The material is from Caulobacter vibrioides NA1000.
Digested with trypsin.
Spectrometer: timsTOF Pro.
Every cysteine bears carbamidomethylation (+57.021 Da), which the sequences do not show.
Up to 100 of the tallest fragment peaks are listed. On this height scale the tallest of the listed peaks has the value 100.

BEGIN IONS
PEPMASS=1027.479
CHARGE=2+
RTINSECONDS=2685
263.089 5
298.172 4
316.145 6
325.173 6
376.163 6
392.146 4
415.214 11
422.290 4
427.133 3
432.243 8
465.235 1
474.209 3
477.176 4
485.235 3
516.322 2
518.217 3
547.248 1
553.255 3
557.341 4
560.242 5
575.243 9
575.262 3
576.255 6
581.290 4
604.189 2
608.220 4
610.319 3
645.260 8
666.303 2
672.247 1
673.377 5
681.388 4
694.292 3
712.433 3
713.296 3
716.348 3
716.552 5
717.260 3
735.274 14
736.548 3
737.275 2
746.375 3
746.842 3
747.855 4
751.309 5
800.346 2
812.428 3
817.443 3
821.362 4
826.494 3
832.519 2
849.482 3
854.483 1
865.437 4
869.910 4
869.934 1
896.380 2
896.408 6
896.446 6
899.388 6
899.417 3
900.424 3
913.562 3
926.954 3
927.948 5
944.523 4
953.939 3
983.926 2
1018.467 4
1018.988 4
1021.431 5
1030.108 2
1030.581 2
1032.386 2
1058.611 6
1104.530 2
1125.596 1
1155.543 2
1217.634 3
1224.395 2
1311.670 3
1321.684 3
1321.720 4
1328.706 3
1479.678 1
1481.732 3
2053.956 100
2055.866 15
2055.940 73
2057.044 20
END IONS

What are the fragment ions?
263.089: y2 | 316.145: b3 | 415.214: b4 | 547.248: a5 | 575.243: b5 | 576.255: y5 | 713.296: y6 | 717.260: b6-H2O | 735.274: b6 | 800.346: y7 | 869.910: y15++ | 896.446: b16++ | 899.417: y8 | 900.424: y8 isotope | 953.939: b17++ | 1018.467: precursor-H2O++ | 1018.988: precursor-NH3++ | 1125.596: y10 | 1155.543: b10 | 2053.956: precursor

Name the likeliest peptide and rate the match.
DSIVCCPPLIVSHAEIDE
Est. probability: 0.99
Close rivals: n/a